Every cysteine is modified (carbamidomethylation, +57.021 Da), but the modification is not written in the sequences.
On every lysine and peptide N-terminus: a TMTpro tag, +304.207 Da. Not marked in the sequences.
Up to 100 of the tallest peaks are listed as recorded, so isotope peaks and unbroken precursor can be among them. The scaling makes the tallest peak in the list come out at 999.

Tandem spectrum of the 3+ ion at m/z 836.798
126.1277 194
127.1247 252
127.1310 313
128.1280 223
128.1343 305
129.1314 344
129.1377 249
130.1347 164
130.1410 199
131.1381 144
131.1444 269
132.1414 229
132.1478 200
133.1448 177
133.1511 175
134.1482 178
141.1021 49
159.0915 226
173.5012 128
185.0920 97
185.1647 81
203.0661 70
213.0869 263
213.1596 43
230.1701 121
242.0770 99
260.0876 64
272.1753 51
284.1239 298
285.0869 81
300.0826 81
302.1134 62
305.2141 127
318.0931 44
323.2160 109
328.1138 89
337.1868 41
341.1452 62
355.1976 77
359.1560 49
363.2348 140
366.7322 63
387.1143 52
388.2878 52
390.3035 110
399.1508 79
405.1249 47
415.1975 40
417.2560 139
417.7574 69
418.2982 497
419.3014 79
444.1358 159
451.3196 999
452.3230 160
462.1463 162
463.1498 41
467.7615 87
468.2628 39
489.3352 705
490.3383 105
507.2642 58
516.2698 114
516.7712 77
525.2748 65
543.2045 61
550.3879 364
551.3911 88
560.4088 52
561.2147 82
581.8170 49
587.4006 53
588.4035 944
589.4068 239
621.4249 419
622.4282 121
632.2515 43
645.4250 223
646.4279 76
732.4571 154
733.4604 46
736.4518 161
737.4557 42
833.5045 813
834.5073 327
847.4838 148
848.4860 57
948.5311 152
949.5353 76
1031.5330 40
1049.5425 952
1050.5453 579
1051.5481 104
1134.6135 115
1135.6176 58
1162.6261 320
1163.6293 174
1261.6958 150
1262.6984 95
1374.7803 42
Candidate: IAVGSDSDLVIWDPDAVK
Confidence in the match: 99%
Monoisotopic mass: 2507.3769 Da
Explained intensity: 88%
Backbone bonds with an ion: 16 of 17
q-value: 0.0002
Observed mass: 2507.372 Da
Fragment matches:
- 451.3196: y1
- 550.3879: y2
- 621.4249: y3
- 736.4518: y4
- 833.5045: y5
- 417.2560: y5^2
- 948.5311: y6
- 1134.6135: y7
- 418.2982: b1
- 489.3352: b2
- 588.4035: b3
- 645.4250: b4
- 732.4571: b5
- 847.4838: b6
- 1049.5425: b8
- 1162.6261: b9
- 1261.6958: b10
- 1374.7803: b11
- 1031.5330: b8-H2O
- 390.3035: a1
- 560.4088: a3
- 185.0920: DP-CO internal
- 185.1647: LV-CO internal
- 203.0661: SD internal
- 213.0869: DP internal
- 213.1596: LV internal
- 242.0770: GSD-H2O internal
- 260.0876: GSD internal
- 284.1239: PDA internal
- 300.0826: DSD-H2O internal
- 302.1134: WD internal
- 318.0931: DSD internal
- 328.1138: DPD internal
- 359.1560: VGSD internal
- 399.1508: DPDA internal
- 405.1249: SDSD internal
- 415.1975: IWD internal
- 159.0915: imm W
- 305.2141: intact tag
- 126.1277: reporter ion
- 127.1247: reporter ion
- 127.1310: reporter ion
- 128.1280: reporter ion
- 128.1343: reporter ion
- 129.1314: reporter ion
- 129.1377: reporter ion
- 130.1347: reporter ion
- 130.1410: reporter ion
- 131.1381: reporter ion
- 131.1444: reporter ion
- 132.1414: reporter ion
- 132.1478: reporter ion
- 133.1448: reporter ion
- 133.1511: reporter ion
- 134.1482: reporter ion
- 417.7574: y5^2 isotope
- 419.3014: b1 isotope
- 452.3230: y1 isotope
- 490.3383: b2 isotope
- 551.3911: y2 isotope
- 589.4068: b3 isotope
- 622.4282: y3 isotope
- 646.4279: b4 isotope
- 733.4604: b5 isotope
- 737.4557: y4 isotope
- 834.5073: y5 isotope
- 848.4860: b6 isotope
- 949.5353: y6 isotope
- 1050.5453: b8 isotope
- 1051.5481: b8 2nd isotope
- 1135.6176: y7 isotope
- 1163.6293: b9 isotope
- 1262.6984: b10 isotope

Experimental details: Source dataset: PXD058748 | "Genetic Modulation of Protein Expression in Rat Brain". The sample is from Rattus norvegicus. Experimental condition: material: whole brain. Cleavage enzyme: trypsin. Instrument = Orbitrap Fusion; fragmentation = HCD.